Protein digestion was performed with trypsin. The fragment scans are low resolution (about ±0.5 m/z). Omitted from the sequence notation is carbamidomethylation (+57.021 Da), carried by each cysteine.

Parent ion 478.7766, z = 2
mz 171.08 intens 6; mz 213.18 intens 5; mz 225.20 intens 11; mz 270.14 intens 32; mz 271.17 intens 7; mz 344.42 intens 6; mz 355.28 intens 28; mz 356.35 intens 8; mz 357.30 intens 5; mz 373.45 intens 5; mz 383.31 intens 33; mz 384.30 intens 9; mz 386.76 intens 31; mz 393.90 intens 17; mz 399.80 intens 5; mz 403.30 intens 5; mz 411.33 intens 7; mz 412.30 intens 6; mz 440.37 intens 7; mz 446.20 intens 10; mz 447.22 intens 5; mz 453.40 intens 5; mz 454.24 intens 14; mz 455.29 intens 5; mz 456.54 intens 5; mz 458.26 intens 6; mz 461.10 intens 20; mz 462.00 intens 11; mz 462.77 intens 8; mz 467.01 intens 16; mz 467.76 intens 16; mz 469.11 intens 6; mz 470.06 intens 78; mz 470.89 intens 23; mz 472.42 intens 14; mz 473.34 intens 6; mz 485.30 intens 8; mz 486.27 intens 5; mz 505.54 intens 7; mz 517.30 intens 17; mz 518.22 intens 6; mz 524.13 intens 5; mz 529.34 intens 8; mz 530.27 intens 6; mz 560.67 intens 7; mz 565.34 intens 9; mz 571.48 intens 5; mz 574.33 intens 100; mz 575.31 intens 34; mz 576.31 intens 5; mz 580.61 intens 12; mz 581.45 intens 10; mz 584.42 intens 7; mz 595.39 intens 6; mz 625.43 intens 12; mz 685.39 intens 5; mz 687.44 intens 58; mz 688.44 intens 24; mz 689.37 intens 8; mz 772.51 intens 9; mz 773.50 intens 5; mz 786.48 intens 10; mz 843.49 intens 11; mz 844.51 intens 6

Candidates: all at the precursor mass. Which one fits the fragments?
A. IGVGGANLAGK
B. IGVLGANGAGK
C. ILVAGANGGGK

Candidate B, IGVLGANGAGK. Matched b and y ions stand at 9 for A, 13 for B and 3 for C.

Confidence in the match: very strong
Marked peaks: y7 = 574.33, prec-H2O++ = 470.06, y8 = 687.44, y7 13C = 575.31, b4 = 383.31, b3 = 270.14, a4 = 355.28, y8 13C = 688.44, y9++ = 393.90, y6 = 517.30, b7 = 625.43, y10 = 843.49, y5 = 446.20, y9 = 786.48, b4 13C = 384.30, b5 = 440.37, y10 13C = 844.51, b2 = 171.08, y6 13C = 518.22